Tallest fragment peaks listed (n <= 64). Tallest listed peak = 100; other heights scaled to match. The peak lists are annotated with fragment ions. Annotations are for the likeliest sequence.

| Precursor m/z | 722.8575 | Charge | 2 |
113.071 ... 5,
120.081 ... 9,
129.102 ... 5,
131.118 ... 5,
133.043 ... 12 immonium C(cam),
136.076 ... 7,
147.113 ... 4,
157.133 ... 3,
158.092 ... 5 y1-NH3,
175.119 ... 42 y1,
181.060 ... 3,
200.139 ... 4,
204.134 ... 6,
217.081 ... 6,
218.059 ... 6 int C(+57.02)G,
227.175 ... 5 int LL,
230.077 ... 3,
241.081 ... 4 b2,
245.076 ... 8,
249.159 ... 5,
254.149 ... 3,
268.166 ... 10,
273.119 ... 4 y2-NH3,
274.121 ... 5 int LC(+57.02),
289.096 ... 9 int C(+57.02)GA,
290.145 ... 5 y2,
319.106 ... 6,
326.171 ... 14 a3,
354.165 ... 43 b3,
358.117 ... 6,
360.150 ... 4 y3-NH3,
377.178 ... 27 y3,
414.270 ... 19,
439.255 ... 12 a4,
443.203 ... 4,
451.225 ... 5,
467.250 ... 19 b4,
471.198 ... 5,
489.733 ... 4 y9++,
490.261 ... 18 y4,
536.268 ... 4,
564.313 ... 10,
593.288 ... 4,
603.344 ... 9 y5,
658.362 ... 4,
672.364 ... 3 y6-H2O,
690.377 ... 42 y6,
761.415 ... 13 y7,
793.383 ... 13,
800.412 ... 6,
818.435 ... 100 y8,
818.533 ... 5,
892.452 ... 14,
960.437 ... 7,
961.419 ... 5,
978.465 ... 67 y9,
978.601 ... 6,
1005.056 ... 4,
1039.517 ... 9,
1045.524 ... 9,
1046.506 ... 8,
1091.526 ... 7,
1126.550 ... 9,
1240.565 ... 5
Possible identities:
- (-17.03)-QELLC(+57.02)GASLISDR (confidence 0.99)
Precursor mass error: -1.6 ppm; Species: Homo sapiens; Observed mass: 1443.700 Da

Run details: Sample species: Homo sapiens. Experimental condition: clinical group: histologically normal; time: fetal; material: placenta; extract: basic reversed-phase peptide fractionation; method: basic reversed-phase fractionation, LTQ Orbitrap Elite; fraction: 10. Peptide fragmentation: HCD.